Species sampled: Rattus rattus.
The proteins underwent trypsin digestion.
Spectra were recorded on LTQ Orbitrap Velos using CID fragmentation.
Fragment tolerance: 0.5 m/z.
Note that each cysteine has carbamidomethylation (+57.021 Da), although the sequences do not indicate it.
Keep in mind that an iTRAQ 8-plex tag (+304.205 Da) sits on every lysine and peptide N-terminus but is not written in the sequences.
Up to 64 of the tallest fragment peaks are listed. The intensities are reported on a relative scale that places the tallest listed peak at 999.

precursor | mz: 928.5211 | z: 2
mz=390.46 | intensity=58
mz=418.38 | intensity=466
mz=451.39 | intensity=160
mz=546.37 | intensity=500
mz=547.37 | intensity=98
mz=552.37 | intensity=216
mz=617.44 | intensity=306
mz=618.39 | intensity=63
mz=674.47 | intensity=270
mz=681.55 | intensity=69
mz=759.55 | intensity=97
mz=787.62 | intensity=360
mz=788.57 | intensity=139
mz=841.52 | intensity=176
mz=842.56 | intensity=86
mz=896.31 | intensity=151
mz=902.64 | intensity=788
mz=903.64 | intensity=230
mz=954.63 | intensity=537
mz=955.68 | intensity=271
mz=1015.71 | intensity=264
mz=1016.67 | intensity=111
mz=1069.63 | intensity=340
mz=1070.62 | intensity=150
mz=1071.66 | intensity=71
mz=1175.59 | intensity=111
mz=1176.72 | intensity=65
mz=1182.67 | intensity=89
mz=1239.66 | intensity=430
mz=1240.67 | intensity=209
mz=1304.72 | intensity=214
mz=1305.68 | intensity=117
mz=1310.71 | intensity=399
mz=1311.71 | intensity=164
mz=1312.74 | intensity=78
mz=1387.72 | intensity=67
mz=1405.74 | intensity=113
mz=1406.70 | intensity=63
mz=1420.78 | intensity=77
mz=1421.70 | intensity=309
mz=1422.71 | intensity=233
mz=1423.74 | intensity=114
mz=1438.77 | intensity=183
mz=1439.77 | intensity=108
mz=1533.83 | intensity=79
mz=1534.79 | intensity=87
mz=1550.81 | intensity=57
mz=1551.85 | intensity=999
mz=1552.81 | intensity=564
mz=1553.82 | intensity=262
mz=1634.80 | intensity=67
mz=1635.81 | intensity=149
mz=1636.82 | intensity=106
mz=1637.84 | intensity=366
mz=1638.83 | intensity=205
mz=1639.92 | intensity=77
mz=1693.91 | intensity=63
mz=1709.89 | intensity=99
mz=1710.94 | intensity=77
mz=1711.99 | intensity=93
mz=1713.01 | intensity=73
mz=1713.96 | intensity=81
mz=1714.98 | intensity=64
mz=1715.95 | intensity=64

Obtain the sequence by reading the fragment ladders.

Taking the precursor at m/z 928.5211 with its charge of 2+, we get a neutral mass of 1855.028 Da.

y ladder (C-terminus first), start = water + proton (19.018):
y1 451.39: +432.37 = K(+304.21)
y2 552.37: +100.98 = T
y3 681.55: +129.18 = E
y4 841.52: +159.97 = C(+57.02)
y5 954.63: +113.11 = L/I
y6 1069.63: +115.00 = D
y7 1182.67: +113.04 = L/I
y8 1239.66: +56.99 = G
y9 1310.71: +71.05 = A
y10 1438.77: +128.06 = Q
Subtract the last y ion from the whole peptide (MH+): 417.26 = L/I with the terminal +304.21

Here is the b series, read from the N-terminus and starting from a proton (1.007):
b1 418.38: +417.37 = L/I with the terminal +304.21
b2 546.37: +127.99 = Q
b3 617.44: +71.07 = A
b4 674.47: +57.03 = G
b5 787.62: +113.15 = L/I
b6 902.64: +115.02 = D
b7 1015.71: +113.07 = L/I
b8 1175.59: +159.88 = C(+57.02)
b9 1304.72: +129.13 = E
b10 1405.74: +101.02 = T
Whole peptide (MH+, less water) minus the last b ion: 432.28 = K(+304.21)

Record: peptide LQAGIDLCETK, matched; mass 1855.033 Da, calculated. Note that the steps do not separate L from I.

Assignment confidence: high, 99%
What each peak is: 902.64 = b6 | 954.63 = y5 | 546.37 = b2 | 418.38 = b1 | 1239.66 = y8 | 1310.71 = y9 | 787.62 = b5 | 1069.63 = y6 | 617.44 = b3 | 955.68 = y5 13C | 674.47 = b4 | 1015.71 = b7 | 903.64 = b6 13C | 552.37 = y2 | 1304.72 = b9 | 1240.67 = y8 13C | 1438.77 = y10 | 841.52 = y4 | 1311.71 = y9 13C | 451.39 = y1 | 1070.62 = y6 13C | 788.57 = b5 13C | 1305.68 = b9 13C | 1405.74 = b10 | 1016.67 = b7 13C | 1175.59 = b8 | 1439.77 = y10 13C | 547.37 = b2 13C | 759.55 = a5 | 1182.67 = y7 | 842.56 = y4 13C | 1420.78 = y10-H2O | 681.55 = y3 | 1387.72 = b10-H2O | 1176.72 = b8 13C | 618.39 = b3 13C | 1406.70 = b10 13C | 390.46 = a1